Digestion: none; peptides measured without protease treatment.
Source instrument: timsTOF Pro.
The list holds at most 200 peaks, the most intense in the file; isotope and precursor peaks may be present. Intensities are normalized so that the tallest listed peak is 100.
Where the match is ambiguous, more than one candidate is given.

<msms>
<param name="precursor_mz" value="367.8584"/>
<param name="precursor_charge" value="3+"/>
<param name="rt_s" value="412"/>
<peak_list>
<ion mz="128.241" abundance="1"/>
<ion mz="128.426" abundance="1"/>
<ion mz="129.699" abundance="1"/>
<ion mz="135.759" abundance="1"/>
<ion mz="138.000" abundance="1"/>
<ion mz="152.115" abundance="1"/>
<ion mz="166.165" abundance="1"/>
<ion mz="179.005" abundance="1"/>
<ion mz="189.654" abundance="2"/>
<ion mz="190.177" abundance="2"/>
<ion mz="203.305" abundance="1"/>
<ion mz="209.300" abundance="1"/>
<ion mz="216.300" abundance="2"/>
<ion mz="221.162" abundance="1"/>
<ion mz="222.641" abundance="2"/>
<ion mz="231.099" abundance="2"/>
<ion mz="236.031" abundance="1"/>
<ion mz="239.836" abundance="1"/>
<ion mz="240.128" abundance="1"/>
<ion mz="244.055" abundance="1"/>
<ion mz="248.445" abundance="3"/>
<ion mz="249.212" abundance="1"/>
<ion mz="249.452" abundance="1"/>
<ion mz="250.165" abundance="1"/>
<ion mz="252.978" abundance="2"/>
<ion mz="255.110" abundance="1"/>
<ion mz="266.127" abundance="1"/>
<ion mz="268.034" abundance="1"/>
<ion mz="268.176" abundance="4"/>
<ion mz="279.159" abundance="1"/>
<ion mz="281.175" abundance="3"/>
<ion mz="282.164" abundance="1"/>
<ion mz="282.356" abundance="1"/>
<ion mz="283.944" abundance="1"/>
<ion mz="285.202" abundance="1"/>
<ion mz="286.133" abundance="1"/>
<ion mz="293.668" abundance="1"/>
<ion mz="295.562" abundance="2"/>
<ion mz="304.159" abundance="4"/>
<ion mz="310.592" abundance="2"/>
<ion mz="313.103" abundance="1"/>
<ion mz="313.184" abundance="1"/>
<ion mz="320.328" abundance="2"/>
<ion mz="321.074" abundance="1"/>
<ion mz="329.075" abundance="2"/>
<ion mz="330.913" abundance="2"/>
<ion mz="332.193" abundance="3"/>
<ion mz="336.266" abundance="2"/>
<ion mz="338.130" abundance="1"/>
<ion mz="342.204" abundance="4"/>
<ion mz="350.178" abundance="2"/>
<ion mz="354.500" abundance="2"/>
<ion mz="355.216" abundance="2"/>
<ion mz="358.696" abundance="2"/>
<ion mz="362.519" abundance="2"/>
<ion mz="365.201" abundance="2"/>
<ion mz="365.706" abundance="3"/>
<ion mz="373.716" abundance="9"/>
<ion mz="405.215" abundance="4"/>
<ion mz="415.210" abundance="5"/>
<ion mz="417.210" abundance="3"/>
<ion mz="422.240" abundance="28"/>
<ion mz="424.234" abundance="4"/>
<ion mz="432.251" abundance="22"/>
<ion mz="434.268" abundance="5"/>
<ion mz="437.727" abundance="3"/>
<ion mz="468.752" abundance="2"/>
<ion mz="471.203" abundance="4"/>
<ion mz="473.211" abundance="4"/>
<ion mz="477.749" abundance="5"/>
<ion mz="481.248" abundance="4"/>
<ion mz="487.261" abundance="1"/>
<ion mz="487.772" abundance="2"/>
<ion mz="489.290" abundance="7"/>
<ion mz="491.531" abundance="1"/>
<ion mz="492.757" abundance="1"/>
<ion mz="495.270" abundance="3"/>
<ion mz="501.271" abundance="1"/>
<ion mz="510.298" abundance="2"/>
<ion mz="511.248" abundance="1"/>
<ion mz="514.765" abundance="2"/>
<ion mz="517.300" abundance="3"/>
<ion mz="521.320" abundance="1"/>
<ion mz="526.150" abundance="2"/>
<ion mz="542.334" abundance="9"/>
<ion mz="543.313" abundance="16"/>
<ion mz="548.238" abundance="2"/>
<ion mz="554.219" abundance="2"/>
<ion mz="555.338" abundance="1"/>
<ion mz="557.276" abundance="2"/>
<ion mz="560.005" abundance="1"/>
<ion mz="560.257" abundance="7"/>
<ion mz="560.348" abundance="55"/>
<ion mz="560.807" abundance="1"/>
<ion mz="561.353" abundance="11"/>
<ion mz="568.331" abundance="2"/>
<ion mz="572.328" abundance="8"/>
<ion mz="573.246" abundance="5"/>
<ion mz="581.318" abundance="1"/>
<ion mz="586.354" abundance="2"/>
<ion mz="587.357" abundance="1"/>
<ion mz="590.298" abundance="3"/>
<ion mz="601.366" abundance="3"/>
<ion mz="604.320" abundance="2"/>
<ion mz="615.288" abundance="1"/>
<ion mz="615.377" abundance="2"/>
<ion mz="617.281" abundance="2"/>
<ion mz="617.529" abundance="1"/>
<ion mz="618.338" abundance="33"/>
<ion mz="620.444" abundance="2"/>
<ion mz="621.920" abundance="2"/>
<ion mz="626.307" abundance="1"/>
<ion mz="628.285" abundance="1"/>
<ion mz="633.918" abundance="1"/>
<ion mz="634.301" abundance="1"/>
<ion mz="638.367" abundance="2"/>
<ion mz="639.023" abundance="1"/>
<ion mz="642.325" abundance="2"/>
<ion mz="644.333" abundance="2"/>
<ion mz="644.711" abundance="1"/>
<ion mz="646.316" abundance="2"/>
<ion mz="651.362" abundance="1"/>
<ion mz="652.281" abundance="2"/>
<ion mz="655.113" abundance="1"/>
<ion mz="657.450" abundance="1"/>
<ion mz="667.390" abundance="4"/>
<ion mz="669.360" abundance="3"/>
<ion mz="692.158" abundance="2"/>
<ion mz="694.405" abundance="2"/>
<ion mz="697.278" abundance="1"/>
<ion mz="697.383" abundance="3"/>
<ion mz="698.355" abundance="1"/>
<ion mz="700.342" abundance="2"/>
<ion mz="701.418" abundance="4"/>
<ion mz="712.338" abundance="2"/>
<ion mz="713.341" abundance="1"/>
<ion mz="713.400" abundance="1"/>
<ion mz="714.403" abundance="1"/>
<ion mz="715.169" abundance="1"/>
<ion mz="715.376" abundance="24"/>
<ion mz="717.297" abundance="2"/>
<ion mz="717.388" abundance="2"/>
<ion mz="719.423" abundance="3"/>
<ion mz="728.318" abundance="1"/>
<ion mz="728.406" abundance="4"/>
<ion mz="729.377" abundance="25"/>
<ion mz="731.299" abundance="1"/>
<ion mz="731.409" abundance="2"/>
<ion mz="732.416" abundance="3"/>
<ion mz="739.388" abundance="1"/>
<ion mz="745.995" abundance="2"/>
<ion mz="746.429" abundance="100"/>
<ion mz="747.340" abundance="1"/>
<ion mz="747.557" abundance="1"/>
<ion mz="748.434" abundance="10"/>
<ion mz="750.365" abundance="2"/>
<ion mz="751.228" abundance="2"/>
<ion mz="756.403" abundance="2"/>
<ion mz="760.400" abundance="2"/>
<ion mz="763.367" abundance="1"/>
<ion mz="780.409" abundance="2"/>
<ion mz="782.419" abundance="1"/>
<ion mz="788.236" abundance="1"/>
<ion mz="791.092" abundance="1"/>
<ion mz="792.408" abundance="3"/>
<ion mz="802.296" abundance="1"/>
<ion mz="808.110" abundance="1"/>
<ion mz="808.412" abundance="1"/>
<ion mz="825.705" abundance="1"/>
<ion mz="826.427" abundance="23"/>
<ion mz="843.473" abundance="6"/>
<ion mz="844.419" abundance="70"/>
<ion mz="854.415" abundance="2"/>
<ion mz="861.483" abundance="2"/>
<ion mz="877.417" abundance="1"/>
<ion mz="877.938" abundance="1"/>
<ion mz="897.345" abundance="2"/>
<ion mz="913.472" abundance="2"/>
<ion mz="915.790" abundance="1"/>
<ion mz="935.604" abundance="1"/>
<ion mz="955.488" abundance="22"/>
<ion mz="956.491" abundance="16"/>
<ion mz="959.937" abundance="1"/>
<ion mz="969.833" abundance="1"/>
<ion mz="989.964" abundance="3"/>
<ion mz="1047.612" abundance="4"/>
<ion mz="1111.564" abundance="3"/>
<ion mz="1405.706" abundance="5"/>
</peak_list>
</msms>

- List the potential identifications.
  #1 EEPWKREK [0.99]

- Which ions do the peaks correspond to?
  746.429 y5
560.348 y4
422.240 y6++
826.427 b6
955.488 y7-NH3
432.251 y3
543.313 y4-NH3
956.491 y7-NH3 isotope
561.353 y4 isotope
373.716 y5++
542.334 y4-H2O
843.473 y6
477.749 y7-H2O++
728.406 y5-H2O
231.099 a2
568.331 int(PWKR)
365.201 y5-NH3++
808.412 b6-H2O
338.130 b3-H2O
285.202 int(KR)

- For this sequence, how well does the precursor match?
  Referenced to the computed m/z of 367.8611, the error is -7.3 ppm.

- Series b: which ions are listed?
  b6.

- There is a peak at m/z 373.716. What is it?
  The peak at m/z 373.716 is the ion y5++, which here means the last 5 residues (WKREK), charge 2+.